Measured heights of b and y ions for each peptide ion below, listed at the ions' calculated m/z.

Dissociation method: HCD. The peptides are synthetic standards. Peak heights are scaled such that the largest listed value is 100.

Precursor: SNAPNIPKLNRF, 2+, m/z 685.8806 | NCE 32
166.086 3 y1
202.082 43 b2
273.119 15 b3
322.187 2 y2
370.172 1 b4
387.735 4 y6²⁺
436.230 4 y3
444.277 2 y7²⁺
484.215 5 b5
501.298 2 y8²⁺
549.314 6 y4
549.825 61 y9²⁺
585.343 21 y10²⁺
597.299 9 b6
603.341 1 b11²⁺
642.365 2 y11²⁺
774.462 100 y6
887.546 7 y7
1001.589 9 y8
1098.642 39 y9
1169.679 4 y10

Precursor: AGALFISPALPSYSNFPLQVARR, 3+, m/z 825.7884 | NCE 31
129.066 3 b2
175.119 5 y1
200.103 26 b3
313.187 17 b4
460.255 26 b5
573.340 5 b6
594.336 1 y10²⁺
660.372 2 b7
675.867 1 y11²⁺
767.910 19 y13²⁺
824.452 4 y14²⁺
859.970 4 y15²⁺
908.497 78 y16²⁺
952.013 100 y17²⁺
1008.555 62 y18²⁺
1082.089 36 y19²⁺
1138.631 2 y20²⁺
1534.812 2 y13

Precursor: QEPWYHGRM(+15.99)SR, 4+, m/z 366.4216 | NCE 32
175.119 56 y1
253.794 10 y6³⁺
262.151 19 y2
311.658 32 y5²⁺
370.175 8 y8³⁺
380.188 60 y6²⁺
402.526 12 y9³⁺
409.186 6 y3
461.719 100 y7²⁺
527.746 5 b8²⁺
554.759 100 y8²⁺
603.285 6 y9²⁺

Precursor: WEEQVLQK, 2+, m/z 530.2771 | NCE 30
147.113 55 y1
244.166 8 y4²⁺
275.171 26 y2
316.129 38 b2
388.255 34 y3
445.172 8 b3
487.324 18 y4
615.382 19 y5
744.425 100 y6
785.383 6 b6
873.468 74 y7

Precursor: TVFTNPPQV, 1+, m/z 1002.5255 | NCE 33
201.123 4 b2
246.145 3 y2
343.198 21 y3
348.192 2 b3
440.250 100 y4
449.239 1 b4
554.293 1 y5
563.282 1 b5
660.335 1 b6

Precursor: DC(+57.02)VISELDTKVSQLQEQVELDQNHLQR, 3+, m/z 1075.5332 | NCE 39
175.119 66 y1
276.065 100 b2
303.178 14 y2
375.133 39 b3
398.215 6 y6²⁺
416.262 11 y3
488.217 7 b4
553.320 15 y4
667.363 13 y5
795.422 35 y6
817.376 5 b7
910.449 17 y7
1032.527 19 y17²⁺
1152.576 20 y9
1204.612 9 y20²⁺
1251.644 10 y10
1379.703 8 y11
1588.789 15 b14

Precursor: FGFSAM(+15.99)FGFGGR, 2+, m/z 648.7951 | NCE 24
175.119 7 y1
205.097 22 b2
232.140 9 y2
289.162 32 y3
352.166 29 b3
394.181 8 y7²⁺
429.700 5 y8²⁺
436.230 22 y4
439.198 17 b4
473.216 15 y9²⁺
493.252 75 y5
510.235 13 b5
546.750 79 y10²⁺
575.261 30 y11²⁺
640.320 100 y6
657.270 19 b6
787.356 71 y7
804.339 13 b7
858.393 56 y8
861.360 5 b8
945.425 92 y9
1008.428 6 b9
1065.450 2 b10
1092.493 11 y10
1122.471 1 b11
1149.515 12 y11

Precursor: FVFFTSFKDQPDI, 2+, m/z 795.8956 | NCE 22
132.102 2 y1
247.144 56 b2
344.182 100 y3
394.213 48 b3
472.240 3 y4
525.759 2 y9²⁺
541.281 13 b4
624.308 11 b10²⁺
642.329 13 b5
672.827 39 y11²⁺
672.835 39 b11²⁺
715.362 17 y6
722.361 5 y12²⁺
729.361 3 b6
730.348 17 b12²⁺
862.430 21 y7
949.463 41 y8
1004.524 3 b8
1050.510 62 y9
1119.551 4 b9
1197.579 30 y10
1247.609 64 b10
1344.647 40 y11
1344.662 40 b11
1459.689 3 b12

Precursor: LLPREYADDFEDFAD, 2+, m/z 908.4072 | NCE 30
134.045 13 y1
205.082 50 y2
227.175 61 b2
352.150 19 y3
467.177 5 y4
480.329 8 b4
537.267 11 b9²⁺
596.220 3 y5
609.372 11 b5
675.322 6 b11²⁺
732.836 23 b12²⁺
772.435 25 b6
795.323 2 y13²⁺
843.472 25 b7
958.499 34 b8
1073.526 79 b9
1220.595 30 b10
1349.637 35 b11
1464.664 100 b12
1589.639 12 y13
1611.733 5 b13

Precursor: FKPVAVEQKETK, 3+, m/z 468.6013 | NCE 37
147.113 21 y1
248.160 45 y2
253.153 1 y4²⁺
272.168 4 b5²⁺
276.171 29 b2
317.182 7 y5²⁺
377.203 18 y3
381.703 3 y6²⁺
431.237 10 y7²⁺
466.756 14 y8²⁺
505.298 33 y4
514.300 1 b9²⁺
516.290 11 y9²⁺
543.329 5 b5
564.817 25 y10²⁺
628.864 2 y11²⁺
633.357 26 y5
642.397 2 b6
762.399 47 y6
861.468 33 y7
932.505 100 y8
1031.573 23 y9
1128.626 1 y10

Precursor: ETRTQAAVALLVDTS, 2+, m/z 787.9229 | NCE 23
207.098 15 y2
322.124 5 y3
421.193 12 y4
464.746 29 b9²⁺
521.288 84 b10²⁺
534.277 18 y5
577.830 100 b11²⁺
627.364 41 b12²⁺
647.361 8 y6
684.878 14 b13²⁺
718.398 6 y7
735.402 73 b14²⁺
758.379 11 b7
857.448 33 b8
928.485 28 b9
1041.569 51 b10
1154.653 39 b11
1253.721 18 b12
1368.748 6 b13

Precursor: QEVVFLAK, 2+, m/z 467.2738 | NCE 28
147.113 22 y1
218.150 32 y2
258.108 11 b2
289.189 2 y5²⁺
331.234 28 y3
338.723 10 y6²⁺
357.177 4 b3
456.245 1 b4
478.302 100 y4
577.371 69 y5
603.314 1 b5
676.439 56 y6
716.398 1 b6
787.435 3 b7
805.482 10 y7

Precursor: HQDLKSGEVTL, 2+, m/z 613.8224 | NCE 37
132.102 49 y1
233.150 100 y2
266.125 81 b2
381.152 60 b3
448.217 62 b8²⁺
494.236 93 b4
497.751 20 b9²⁺
622.331 29 b5
895.427 48 b8
994.495 20 b9

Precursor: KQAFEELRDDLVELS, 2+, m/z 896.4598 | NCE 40
106.050 27 y1
219.134 40 y2
257.161 52 b2
328.198 31 b3
475.266 4 b4
559.285 7 b9²⁺
604.309 9 b5
616.799 100 b10²⁺
659.330 28 y11²⁺
673.341 27 b11²⁺
675.356 7 y6
722.875 10 b12²⁺
733.352 9 b6
787.396 10 b13²⁺
790.383 4 y7
946.484 7 y8
1059.568 29 y9
1117.564 14 b9
1188.611 25 y10
1232.591 69 b10
1317.653 45 y11
1345.675 10 b11
1464.722 8 y12
1535.759 10 y13